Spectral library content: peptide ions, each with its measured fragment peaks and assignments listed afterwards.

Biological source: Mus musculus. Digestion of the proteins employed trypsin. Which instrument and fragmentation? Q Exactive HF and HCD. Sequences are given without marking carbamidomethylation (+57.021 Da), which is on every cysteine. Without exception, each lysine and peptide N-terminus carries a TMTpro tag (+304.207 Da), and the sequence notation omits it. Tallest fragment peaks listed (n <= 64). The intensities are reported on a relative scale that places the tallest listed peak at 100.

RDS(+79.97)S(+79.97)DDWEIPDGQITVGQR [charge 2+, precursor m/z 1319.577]
121.029,12
136.076,9
138.055,100
144.066,9
158.092,6 "y1-NH3"
166.050,7
167.034,10
168.066,21
175.119,20 "y1"
186.076,17
197.045,8
204.087,36
209.092,5
213.088,5
224.103,5
226.119,5
230.170,13
233.181,6
235.119,13
238.071,6
241.082,6
248.194,9
274.092,22
292.103,7
301.557,34
301.568,28
305.214,13 "tag ion"
360.199,8 "y3"
366.140,6
398.167,10 "PDGQ internal"
419.293,9
451.320,26
461.316,12 "b1"
470.188,5
504.358,8
522.359,5
548.372,10
550.387,6
560.317,7 "y5"
576.344,9 "b2"
594.289,6
645.365,11 "b3-H3PO4"
724.213,6
724.244,17
829.412,12
840.467,6 "y8-H2O"
858.480,85 "y8"
875.477,10
944.439,14
962.451,7
1070.557,17 "y10"
1109.599,5
1172.618,5
1183.640,8 "y11"
1212.597,7
1218.971,5
1221.605,20
1259.562,7
1420.902,6
1498.761,14 "y13"
1584.721,7
1602.731,5
1613.791,7 "y14"
2393.786,5
Confidence: 99%

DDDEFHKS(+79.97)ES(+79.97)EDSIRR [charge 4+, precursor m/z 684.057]
120.081,24 "Imm-F"
136.062,9
141.103,7
157.109,13 "y1-H2O"
168.066,13
173.129,7
175.119,100 "y1"
206.022,10
230.171,26
233.181,9
248.194,11
266.172,48 "y4(2+)"
284.054,9
301.554,8
301.565,50
305.215,44 "tag ion"
310.209,11
323.225,12
348.257,27
359.222,7
375.235,10
388.288,47
420.242,19 "b1"
422.718,10 "y7-H3PO4(2+)"
451.320,34
461.268,9
471.305,21
492.270,7
513.326,10 "y4-H2O"
514.310,7 "y4-NH3"
521.750,9
522.270,8
522.357,12
531.337,22 "y4"
535.269,26 "b2"
537.264,7
537.956,7
585.872,23
586.980,9
594.878,11
619.410,23
620.062,7
620.312,7
630.814,8
631.067,7
635.069,7
635.319,10
650.296,65 "b3"
716.889,13
726.104,9
726.143,9
737.900,7
751.346,15 "a4"
779.339,56 "b4"
788.715,7
793.043,10
794.381,16
898.414,19 "a5"
913.438,7
926.407,48 "b5"
982.459,10
1000.469,13
1042.491,8
1063.465,7 "b6"
Confidence: 99%